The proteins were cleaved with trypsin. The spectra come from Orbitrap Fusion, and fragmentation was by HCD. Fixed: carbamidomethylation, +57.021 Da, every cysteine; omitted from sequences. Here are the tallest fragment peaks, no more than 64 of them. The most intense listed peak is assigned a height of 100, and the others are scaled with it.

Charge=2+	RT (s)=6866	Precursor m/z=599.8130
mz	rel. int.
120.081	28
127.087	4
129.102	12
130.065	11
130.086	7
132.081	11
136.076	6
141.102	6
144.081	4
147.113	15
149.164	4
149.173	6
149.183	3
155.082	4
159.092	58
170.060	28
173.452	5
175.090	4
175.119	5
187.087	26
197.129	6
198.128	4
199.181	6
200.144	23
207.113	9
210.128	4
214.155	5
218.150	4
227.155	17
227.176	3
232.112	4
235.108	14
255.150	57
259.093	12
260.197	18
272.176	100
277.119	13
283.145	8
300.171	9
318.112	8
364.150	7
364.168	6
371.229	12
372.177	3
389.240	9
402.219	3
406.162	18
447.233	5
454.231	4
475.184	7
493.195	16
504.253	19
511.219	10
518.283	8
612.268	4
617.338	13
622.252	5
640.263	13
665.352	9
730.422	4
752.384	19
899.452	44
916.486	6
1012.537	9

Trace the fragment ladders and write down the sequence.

Precursor: m/z 599.8130; charge: 2+; neutral mass: 1197.611 Da.

y-ion ladder, read starting at the C-terminus, from H2O plus a proton (19.018):
y1 147.113: +128.095 = K
y2 260.197: +113.084 = L/I
y3 389.240: +129.043 = E
y4 518.283: +129.043 = E
y5 665.352: +147.069 = F
y6 752.384: +87.032 = S
y7 899.452: +147.068 = F
y8 1012.537: +113.085 = L/I
What remains between the final y ion and the whole peptide (MH+)? 186.08 = W

The sequence assigned to this spectrum is WIFSFEEIK, and its computed mass is 1197.607 Da. These steps cannot tell L from I.

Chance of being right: 0.99
Explained peaks: 147.113 y1 | 260.197 y2 | 389.240 y3 | 518.283 y4 | 665.352 y5 | 752.384 y6 | 899.452 y7 | 1012.537 y8 | 300.171 b2 | 129.102 y1-H2O | 130.086 y1-NH3 | 371.229 y3-H2O | 272.176 a2 | 207.113 int FS-CO | 235.108 int FS | 259.093 int EE | 277.119 int FE | 364.150 int SFE | 372.177 int EEI | 406.162 int FEE | 493.195 int SFEE | 511.219 int FSFE | 120.081 immonium F | 159.092 immonium W